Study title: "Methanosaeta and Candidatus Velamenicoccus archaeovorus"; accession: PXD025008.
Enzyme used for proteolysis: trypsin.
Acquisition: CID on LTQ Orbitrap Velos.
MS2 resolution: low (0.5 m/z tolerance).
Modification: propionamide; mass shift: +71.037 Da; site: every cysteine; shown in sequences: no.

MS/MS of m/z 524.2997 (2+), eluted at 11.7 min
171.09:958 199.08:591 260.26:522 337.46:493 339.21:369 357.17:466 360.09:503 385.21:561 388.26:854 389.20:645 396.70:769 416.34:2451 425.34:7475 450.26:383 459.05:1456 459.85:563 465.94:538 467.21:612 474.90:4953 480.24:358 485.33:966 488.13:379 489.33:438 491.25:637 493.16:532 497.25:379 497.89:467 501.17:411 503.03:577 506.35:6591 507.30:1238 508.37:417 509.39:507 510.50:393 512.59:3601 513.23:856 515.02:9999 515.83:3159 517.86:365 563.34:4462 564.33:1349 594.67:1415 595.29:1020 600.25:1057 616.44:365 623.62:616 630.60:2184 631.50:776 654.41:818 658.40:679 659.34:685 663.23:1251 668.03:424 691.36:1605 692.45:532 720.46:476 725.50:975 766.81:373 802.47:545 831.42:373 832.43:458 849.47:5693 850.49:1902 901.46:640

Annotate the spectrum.
| m/z | ion |
|---|---|
| 563.34 | y4 |
| 691.36 | y5 +Q |
| 849.47 | y7 +GT |
| 425.34 | y7^2+ |
| 474.90 | y8^2+ +V |
| 199.08 | b2 +VV |
| 357.17 | b4 +GT |
| 485.33 | b5 +Q |
| 831.42 | y7-H2O |
| 832.43 | y7-NH3 |
| 416.34 | y7-H2O^2+ |
| 339.21 | b4-H2O |
| 467.21 | b5-H2O |
| 171.09 | a2 |
| 515.02 | precursor-H2O^2+ |
| 692.45 | y5 M+1 |
| 850.49 | y7 M+1 |

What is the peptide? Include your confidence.
VVGTQPYKR 0.99

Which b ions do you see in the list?
b2, b4 and b5.

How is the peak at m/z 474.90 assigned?
It is y8^2+ at m/z 474.90: the last 8 residues (VGTQPYKR), charge 2+.

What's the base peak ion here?
Peak at m/z 515.02, assigned precursor-H2O^2+: the whole peptide after loss of water.

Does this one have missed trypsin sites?
Uncut after K8; total 1.